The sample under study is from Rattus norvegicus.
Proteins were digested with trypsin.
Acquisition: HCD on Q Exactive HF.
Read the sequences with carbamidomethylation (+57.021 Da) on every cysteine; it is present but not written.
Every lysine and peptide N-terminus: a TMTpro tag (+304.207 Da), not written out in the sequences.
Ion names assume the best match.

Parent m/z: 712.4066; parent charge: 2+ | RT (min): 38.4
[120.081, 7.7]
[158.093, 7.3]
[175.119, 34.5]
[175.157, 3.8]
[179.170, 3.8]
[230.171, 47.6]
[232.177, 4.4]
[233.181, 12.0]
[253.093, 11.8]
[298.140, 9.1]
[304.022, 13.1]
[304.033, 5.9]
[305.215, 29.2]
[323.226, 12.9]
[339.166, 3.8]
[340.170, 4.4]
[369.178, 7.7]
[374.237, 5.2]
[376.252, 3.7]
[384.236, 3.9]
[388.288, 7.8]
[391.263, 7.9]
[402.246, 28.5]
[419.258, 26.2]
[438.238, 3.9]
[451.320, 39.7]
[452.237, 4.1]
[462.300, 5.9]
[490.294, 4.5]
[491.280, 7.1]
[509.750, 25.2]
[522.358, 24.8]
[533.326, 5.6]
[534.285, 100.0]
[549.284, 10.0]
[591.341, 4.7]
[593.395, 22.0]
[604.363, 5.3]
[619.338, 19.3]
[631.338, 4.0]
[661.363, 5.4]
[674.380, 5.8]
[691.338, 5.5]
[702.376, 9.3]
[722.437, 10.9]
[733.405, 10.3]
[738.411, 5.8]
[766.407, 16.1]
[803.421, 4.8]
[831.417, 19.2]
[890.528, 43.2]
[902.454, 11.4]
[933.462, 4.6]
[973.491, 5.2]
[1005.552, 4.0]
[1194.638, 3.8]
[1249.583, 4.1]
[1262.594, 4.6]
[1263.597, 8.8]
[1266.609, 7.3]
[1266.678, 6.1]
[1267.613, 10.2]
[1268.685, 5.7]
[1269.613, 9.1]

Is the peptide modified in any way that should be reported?
No, none to report.

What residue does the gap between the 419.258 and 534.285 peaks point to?
The spacing of 115.027 matches aspartate (D), whose residue mass is 115.027.

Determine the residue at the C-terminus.
Lysine (K).

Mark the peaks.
[(451.320, "y1+"), (522.358, "y2+"), (593.395, "y3+"), (722.437, "y4+"), (890.528, "y6+"), (1005.552, "y7+"), (419.258, "b1+"), (534.285, "b2+"), (631.338, "b3+"), (702.376, "b4+"), (831.417, "b5+"), (902.454, "b6+"), (973.491, "b7+"), (391.263, "a1+"), (674.380, "a4+"), (803.421, "a5+"), (298.140, "internal PAE"), (369.178, "internal PAEA"), (305.215, "whole tag")]

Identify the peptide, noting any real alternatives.
NDPAEAAK 99%

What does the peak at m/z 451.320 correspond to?
m/z 451.320 is due to y1+, that is, the last residue (K), charge 1+.

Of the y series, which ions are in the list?
y1, y2, y3, y4, y6 and y7.

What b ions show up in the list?
b1, b2, b3, b4, b5, b6 and b7.

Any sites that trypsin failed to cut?
There are none.